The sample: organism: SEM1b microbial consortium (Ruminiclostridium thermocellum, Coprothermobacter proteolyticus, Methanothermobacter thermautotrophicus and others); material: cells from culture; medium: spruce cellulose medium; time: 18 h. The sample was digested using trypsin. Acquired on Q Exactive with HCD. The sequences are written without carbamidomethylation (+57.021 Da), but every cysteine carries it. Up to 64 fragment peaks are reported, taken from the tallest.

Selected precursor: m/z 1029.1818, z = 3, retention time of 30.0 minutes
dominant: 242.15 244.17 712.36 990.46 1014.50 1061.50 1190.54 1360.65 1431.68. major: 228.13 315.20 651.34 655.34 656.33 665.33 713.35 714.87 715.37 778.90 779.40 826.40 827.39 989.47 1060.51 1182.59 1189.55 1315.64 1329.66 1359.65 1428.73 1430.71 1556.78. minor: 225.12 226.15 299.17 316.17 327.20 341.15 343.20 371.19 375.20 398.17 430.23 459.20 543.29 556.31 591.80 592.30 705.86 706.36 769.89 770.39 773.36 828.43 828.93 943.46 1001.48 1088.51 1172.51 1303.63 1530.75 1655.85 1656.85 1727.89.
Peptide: LQTNVYSHAPAFVQVAGIEAYNGPQDAPK - near certain
Formula: C139H209N37O43
Monoisotopic mass: 3084.5305 Da
Precursor mass error: -2.2 ppm
Backbone bonds with an ion: 20 of 28
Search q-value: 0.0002
Protein match: Aminotransferase (COPRO5265_1194, B5Y9Q5)
Residues: 262-290
Protein's organism: Coprothermobacter proteolyticus
Measured neutral mass: 3084.524 Da
Residues the ladder does not order: L1-Q2, N4-V5, Y6-H8, P10-A11, G17-I18, P24-Q25, P28-K29
Fragment annotation: y7 (712.36), b9 (1014.50), y2 (244.17), b2 (242.15), b13 (1428.73), int VQ (228.13), b12 (1329.66), y11 (1189.55), b14^2 iso1 (779.40), y3 (315.20), y13 (1359.65), b14^2 (778.90), b12-H2O^2 (656.33), y9 (989.47), y10 (1060.51), b12^2 (665.33), b11 (1182.59), y8 (826.40), b13^2 iso1 (715.37), y6 (655.34), b13^2 (714.87), b14 (1556.78), y4 (430.23), b11^2 iso1 (592.30), b15^2 iso1 (828.93), b11^2 (591.80), int PAF (316.17), int QVA (299.17), b5 (556.31), b3 (343.20), b2-NH3 (225.12), b15 iso1 (1656.85), y2-H2O (226.15), b8 (943.46), y11-NH3 (1172.51), b14-NH3^2 (770.39), int PAFVQ (543.29), b15^2 (828.43), b15 (1655.85), int FVQ (375.20), int PQD (341.15), int VQV (327.20), b13-H2O^2 iso1 (706.36), int YSHA (459.20), int AGIE (371.19), int GPQD (398.17), b14-H2O^2 (769.89), b13-H2O^2 (705.86)